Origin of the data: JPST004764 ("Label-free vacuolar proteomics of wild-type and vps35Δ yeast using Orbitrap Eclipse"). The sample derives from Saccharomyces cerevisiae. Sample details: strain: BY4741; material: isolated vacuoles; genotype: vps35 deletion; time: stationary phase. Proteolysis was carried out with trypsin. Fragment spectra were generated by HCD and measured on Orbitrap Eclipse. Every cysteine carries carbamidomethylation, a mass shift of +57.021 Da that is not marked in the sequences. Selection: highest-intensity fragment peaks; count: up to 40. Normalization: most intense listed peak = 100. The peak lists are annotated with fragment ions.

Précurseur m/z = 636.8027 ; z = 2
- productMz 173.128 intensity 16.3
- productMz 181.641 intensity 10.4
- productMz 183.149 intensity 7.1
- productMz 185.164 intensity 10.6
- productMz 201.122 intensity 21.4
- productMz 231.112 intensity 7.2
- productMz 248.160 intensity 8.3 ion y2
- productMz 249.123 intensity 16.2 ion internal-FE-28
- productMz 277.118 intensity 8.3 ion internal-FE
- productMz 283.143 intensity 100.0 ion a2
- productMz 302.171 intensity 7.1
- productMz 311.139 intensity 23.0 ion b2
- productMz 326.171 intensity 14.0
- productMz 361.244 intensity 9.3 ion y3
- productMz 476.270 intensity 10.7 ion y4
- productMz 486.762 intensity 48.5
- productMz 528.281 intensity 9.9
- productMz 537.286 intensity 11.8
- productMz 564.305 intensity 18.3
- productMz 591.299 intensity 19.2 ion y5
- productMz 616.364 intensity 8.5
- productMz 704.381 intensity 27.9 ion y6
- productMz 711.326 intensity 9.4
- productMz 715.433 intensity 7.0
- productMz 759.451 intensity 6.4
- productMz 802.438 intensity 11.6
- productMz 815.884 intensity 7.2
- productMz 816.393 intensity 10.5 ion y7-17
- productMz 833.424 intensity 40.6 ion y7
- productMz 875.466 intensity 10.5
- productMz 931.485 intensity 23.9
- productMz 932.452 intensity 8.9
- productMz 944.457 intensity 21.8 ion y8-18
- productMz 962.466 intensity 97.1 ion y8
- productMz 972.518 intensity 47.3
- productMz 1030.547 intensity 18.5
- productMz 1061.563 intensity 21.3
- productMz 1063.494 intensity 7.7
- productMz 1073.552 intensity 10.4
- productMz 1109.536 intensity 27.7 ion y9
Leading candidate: YFEEIDDLTK (prob. 0.99)
Modifications: none
Monoisotopic mass: 1271.5921 Da
Mass error: -1.0 ppm
Bonds covered: 8 of 9
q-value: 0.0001
Observed mass: 1271.591 Da
Order not shown by the fragments: T9-K10
Likely interfering peptide: SLTPCVLELGGK [z=2] - 201.122 b2, 302.171 b3, 616.364 y6, 715.433 y7, 875.466 y8, 972.518 y9